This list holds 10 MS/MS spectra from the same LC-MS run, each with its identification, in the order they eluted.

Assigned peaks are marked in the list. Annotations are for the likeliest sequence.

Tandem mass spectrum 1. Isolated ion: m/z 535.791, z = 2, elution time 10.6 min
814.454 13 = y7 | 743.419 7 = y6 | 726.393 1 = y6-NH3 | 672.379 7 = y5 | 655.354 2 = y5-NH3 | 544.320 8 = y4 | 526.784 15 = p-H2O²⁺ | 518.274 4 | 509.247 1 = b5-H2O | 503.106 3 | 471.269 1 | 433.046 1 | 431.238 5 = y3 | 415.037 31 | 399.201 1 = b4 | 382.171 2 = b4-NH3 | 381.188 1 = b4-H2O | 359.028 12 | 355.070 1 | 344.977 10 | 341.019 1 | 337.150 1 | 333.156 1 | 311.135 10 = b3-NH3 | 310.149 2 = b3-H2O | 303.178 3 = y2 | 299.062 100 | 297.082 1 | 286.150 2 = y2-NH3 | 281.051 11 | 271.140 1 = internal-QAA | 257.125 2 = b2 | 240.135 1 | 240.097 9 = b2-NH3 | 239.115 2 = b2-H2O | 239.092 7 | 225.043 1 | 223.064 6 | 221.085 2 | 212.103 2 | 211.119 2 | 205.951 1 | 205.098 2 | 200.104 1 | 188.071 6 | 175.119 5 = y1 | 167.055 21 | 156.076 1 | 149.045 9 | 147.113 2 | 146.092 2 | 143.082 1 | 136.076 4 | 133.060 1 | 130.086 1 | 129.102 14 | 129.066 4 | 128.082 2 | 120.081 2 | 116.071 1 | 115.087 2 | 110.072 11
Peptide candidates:
#1 QQAAQLQQR (very strong)
Elemental formula: C43H75N17O15; Order not fixed by the main ion series: none

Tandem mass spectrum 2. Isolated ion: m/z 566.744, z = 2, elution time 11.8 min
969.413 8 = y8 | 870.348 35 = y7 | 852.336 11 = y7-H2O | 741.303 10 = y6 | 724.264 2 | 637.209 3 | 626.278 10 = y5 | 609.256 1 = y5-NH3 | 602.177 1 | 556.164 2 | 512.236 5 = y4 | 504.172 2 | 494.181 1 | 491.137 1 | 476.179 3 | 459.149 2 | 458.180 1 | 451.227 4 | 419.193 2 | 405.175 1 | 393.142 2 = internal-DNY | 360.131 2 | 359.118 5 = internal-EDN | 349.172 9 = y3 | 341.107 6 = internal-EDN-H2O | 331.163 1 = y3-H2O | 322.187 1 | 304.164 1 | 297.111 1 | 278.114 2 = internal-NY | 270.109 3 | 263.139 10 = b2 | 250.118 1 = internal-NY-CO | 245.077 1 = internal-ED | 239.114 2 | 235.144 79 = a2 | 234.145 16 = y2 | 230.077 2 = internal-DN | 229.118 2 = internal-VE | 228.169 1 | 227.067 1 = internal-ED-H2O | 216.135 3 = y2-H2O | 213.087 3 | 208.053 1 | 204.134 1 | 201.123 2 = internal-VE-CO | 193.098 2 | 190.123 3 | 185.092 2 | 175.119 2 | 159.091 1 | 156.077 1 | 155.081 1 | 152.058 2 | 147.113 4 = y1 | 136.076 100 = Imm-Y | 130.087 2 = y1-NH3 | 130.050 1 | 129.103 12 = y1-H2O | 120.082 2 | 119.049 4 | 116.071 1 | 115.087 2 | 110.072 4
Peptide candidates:
#1 YVEDNYDSK (very strong)
Elemental formula: C49H69N11O20; Order not fixed by the main ion series: none

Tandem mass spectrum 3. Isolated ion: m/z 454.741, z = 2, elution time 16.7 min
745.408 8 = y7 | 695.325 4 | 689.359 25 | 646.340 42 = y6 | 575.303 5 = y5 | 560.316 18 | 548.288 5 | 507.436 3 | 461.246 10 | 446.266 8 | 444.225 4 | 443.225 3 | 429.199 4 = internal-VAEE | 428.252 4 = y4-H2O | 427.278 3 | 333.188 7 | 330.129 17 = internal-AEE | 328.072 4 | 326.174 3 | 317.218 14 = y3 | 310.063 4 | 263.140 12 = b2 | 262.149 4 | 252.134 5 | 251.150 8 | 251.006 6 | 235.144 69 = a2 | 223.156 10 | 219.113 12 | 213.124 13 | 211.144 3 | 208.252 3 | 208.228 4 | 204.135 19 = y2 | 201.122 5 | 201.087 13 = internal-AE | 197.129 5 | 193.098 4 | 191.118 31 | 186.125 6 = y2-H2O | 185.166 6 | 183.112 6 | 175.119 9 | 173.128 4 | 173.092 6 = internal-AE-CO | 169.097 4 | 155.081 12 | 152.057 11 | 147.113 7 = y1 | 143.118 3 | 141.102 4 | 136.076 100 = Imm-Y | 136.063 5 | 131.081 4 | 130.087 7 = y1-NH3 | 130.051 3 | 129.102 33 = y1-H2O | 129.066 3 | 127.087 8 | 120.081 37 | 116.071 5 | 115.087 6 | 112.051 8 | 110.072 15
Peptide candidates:
#1 YVAEEIGK (very strong)
Elemental formula: C41H65N9O14; Order not fixed by the main ion series: none

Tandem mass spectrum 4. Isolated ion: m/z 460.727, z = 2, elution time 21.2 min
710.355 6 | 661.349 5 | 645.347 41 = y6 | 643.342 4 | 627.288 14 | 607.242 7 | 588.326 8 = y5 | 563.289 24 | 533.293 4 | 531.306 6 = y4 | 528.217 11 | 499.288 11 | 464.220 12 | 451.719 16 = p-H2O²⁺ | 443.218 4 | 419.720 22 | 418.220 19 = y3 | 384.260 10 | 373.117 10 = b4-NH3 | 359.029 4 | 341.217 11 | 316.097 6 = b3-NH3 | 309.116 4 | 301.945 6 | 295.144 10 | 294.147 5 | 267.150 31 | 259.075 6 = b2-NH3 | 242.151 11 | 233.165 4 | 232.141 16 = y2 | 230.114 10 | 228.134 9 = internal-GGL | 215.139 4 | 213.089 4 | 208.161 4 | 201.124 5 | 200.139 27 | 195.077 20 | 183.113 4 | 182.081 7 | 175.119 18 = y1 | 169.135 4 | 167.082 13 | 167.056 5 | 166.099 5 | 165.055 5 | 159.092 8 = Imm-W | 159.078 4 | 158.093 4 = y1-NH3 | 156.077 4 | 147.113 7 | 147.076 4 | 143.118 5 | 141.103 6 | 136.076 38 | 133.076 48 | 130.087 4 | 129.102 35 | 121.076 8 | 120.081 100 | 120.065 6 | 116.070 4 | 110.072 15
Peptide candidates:
#1 QM[Oxidation]GGLWGR (very strong)
Elemental formula: C39H61N13O11S; Order not fixed by the main ion series: Q1-M2

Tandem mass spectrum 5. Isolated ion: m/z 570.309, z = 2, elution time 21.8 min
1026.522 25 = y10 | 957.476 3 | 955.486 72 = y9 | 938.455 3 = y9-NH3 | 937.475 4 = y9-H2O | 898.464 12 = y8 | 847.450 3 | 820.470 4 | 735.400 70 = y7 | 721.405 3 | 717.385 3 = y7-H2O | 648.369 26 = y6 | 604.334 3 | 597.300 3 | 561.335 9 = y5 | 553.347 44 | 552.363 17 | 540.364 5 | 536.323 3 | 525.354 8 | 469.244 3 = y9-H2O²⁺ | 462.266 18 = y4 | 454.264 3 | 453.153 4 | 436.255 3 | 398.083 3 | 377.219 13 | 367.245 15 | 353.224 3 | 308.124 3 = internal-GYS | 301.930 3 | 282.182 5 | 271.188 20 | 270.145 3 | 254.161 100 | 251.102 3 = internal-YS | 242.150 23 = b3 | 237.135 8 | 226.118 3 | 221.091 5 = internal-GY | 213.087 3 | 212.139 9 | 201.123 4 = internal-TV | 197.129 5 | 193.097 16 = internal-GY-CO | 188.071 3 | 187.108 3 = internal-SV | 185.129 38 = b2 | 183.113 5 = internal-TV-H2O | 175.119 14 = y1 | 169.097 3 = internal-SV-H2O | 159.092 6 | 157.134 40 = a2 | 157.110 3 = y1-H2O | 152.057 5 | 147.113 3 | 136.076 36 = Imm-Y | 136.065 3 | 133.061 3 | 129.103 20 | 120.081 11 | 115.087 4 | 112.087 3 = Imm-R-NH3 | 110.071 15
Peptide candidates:
#1 LAGYSSVSTVR (very strong)
Elemental formula: C49H82N14O17; Order not fixed by the main ion series: S8-V10

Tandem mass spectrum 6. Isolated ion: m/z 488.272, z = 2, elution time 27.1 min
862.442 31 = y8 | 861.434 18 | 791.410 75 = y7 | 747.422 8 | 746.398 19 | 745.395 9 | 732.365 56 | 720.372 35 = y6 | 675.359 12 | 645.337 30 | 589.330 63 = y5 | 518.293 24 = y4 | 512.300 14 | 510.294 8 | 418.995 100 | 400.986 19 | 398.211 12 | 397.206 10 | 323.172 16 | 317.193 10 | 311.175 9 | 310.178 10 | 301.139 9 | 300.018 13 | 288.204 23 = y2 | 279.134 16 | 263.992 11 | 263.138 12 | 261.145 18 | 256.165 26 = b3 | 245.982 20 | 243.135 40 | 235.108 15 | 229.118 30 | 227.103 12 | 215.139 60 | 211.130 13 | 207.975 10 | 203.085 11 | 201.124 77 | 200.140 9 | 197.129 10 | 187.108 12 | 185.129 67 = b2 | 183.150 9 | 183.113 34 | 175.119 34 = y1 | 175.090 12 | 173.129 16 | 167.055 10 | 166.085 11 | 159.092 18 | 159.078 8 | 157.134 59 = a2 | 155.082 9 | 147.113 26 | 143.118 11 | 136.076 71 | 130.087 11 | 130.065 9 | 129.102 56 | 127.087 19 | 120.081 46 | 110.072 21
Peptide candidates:
#1 LAAMATELR (very strong)
Elemental formula: C41H74N12O13S; Order not fixed by the main ion series: T6-E7

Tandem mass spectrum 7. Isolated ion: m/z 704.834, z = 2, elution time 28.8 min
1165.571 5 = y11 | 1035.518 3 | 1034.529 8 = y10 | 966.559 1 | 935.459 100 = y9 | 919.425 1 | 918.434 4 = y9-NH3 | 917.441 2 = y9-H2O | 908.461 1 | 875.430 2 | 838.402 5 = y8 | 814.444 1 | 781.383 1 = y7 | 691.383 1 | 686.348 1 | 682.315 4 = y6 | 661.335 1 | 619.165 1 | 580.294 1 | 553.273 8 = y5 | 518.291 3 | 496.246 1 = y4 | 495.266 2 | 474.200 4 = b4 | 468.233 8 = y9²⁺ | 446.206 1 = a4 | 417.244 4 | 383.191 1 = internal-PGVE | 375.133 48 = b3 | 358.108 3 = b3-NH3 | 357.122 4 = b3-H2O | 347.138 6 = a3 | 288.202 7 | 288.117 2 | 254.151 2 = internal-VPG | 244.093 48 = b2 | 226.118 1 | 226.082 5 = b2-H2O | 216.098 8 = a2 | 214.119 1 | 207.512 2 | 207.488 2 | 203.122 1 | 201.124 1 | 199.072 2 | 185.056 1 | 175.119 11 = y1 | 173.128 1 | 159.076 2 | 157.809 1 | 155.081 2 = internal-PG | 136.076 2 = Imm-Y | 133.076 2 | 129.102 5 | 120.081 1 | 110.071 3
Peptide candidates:
#1 NEMVPGVEGGYTR (very strong)
Elemental formula: C59H93N17O21S; Order not fixed by the main ion series: N1-E2, G10-T12

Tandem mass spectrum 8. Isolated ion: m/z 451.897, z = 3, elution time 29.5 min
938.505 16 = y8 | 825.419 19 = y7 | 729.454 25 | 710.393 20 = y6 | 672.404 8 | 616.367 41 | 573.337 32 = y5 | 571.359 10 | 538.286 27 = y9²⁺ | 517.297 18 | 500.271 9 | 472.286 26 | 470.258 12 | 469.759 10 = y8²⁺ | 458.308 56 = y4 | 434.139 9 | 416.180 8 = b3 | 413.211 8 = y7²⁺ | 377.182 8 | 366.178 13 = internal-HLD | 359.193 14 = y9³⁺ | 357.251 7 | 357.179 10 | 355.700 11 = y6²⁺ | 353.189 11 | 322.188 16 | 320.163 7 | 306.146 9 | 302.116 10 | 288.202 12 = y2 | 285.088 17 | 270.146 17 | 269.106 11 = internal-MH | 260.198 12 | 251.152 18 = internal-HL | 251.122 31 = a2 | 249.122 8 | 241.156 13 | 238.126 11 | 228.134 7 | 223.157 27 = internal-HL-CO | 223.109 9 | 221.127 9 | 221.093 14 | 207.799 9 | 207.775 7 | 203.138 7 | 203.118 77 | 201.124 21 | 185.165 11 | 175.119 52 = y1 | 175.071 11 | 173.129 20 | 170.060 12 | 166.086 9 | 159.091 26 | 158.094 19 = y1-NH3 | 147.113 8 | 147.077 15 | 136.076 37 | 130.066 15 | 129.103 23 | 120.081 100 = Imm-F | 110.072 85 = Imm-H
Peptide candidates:
#1 FMHLDHDGIIR (very strong)
Elemental formula: C60H92N18O16S; Order not fixed by the main ion series: F1-M2, G8-I9

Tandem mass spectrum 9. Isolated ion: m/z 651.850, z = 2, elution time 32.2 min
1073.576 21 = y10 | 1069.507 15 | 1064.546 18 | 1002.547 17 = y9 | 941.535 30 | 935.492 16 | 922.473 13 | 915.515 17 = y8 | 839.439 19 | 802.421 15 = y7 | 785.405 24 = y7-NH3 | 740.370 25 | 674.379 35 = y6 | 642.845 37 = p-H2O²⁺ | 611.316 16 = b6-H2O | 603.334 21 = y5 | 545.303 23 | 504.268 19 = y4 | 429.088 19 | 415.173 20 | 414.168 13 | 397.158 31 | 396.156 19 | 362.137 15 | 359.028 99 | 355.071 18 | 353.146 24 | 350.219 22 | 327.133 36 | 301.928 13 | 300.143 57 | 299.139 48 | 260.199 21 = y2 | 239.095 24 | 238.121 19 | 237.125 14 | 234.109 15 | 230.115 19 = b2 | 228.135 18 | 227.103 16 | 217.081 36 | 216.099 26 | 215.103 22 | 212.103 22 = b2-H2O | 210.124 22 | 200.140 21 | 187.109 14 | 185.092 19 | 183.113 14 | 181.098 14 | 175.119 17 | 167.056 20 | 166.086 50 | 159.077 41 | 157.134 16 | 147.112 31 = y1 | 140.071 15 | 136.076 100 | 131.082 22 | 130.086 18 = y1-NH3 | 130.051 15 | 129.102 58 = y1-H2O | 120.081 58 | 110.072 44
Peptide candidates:
#1 QTASLQAVDELK (very strong)
Elemental formula: C55H95N15O21; Order not fixed by the main ion series: Q1-T2, D9-E10

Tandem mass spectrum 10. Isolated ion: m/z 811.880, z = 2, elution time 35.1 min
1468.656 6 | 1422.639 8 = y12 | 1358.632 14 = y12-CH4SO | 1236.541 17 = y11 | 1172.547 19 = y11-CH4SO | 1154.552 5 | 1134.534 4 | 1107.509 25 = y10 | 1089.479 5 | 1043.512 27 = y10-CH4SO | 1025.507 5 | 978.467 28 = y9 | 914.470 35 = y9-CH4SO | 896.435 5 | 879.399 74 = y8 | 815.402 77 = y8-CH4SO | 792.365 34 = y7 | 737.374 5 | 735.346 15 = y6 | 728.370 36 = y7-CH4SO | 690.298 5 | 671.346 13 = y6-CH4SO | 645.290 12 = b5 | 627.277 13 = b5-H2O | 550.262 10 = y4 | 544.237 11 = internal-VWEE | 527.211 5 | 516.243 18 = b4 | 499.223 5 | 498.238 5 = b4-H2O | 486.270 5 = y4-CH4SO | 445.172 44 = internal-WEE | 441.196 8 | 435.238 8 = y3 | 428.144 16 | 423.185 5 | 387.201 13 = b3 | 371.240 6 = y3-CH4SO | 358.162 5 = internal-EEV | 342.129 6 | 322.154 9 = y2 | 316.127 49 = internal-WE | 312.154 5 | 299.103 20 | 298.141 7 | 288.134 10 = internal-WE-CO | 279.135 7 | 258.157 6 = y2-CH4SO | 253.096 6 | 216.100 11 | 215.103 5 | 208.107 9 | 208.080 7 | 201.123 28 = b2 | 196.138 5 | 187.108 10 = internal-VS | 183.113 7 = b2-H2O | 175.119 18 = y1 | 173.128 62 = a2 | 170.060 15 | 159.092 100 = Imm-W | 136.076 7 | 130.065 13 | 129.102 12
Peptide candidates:
#1 TVWEEVSGGQDIM[Oxidation]R (very strong)
Elemental formula: C68H107N19O25S; Order not fixed by the main ion series: T1-V2, G9-Q10

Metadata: Proteolysis was carried out with trypsin. Mass spectrometer: Q Exactive. Fragmentation method: HCD.